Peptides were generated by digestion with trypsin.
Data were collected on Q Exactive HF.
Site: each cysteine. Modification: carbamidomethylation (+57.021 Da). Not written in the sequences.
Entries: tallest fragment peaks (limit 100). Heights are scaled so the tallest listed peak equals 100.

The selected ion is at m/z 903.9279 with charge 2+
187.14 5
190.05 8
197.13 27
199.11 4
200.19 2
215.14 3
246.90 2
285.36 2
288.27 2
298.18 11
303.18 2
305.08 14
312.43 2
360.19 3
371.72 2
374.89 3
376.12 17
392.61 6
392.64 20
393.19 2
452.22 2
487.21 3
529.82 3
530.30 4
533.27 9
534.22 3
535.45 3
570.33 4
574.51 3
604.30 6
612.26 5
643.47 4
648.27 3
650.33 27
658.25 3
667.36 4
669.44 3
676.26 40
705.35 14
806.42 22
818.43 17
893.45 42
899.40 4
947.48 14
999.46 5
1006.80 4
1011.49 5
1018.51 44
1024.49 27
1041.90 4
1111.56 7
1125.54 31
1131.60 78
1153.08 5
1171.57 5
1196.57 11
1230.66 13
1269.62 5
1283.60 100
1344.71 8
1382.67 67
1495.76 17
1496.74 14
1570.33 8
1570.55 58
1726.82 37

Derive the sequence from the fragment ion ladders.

The precursor m/z of 903.9279 at charge 2+ translates to a neutral mass of 1805.841 Da.

Reading from the C-terminal end, the y series starts at water plus a proton (19.018):
y2 303.18: +284.16 = tentatively Q + R, order unknown
y4 533.27: +230.09 = tentatively E + T, or M + V, order unknown
y5 604.30: +71.03 = A
y6 705.35: +101.05 = T
y7 818.43: +113.08 = L/I
y8 947.48: +129.05 = E
y9 1018.51: +71.03 = A
y10 1131.60: +113.09 = L/I
y11 1230.66: +99.06 = V
y12 1344.71: +114.05 = N
Delta (MH+ - last y): 462.14 = an unread stretch

Start at 1.007 (a proton) and follow the b series from the N-terminus:
b1 190.05: +189.04 = M(+15.99) with the terminal +42.01
b2 305.08: +115.03 = D
b3 376.12: +71.04 = A
b? 676.26: +300.14 = tentatively H + Y, or N + W, order unknown

The complement of y 1344.71 lies 87.03 from b 376.12: S

Sequence with mass gaps: [Acetyl]-M[Oxidation]DASNVLAELTA[230.09][284.16]. L = Leu or Ile.

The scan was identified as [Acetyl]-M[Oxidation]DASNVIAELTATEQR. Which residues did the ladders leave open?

230.09 Da is TE, whose residues add up to 230.090.
284.16 Da is QR, whose residues add up to 284.160.
The whole peptide comes to 1805.847 Da, against 1805.841 measured.

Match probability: 0.99
Interpreted peaks:
190.05	b1+
303.18	y2+
305.08	b2+
376.12	b3+
533.27	y4+
604.30	y5+
612.26	b6-CH4SO+
648.27	a6+
658.25	b6-H2O+
676.26	b6+
705.35	y6+
818.43	y7+
947.48	y8+
1018.51	y9+
1131.60	y10+
1230.66	y11+
1344.71	y12+
Probably co-isolated: LTTPTYGDLNHLVSATMSGVTTCLR (3+), giving b2+ 215.14, y5+ 650.33, y7+ 806.42, y8+ 893.45, y9+ 1024.49, y10+ 1125.54, y11+ 1196.57, y12+ 1283.60, y13+ 1382.67, y14+ 1495.76